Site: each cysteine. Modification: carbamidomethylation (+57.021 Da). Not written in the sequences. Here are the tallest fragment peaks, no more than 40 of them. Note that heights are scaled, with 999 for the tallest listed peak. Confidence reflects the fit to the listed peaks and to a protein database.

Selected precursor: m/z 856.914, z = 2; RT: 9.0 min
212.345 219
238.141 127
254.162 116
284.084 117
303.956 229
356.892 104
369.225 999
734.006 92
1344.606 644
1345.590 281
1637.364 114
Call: RPKEEDTSAGTGDPPR
Confidence in the match: weak, 60%
Measured neutral mass: 1711.813 Da
Labelled peaks:
212.345 219 unknown
238.141 127 unknown
254.162 116 b2
284.084 117 unknown
303.956 229 unknown
356.892 104 unknown
369.225 999 y3
734.006 92 unknown
1344.606 644 b13
1345.590 281 unknown
1637.364 114 unknown

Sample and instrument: The sample derives from Mus musculus. Proteins were proteolysed with trypsin. These are HCD spectra acquired on Q Exactive HF.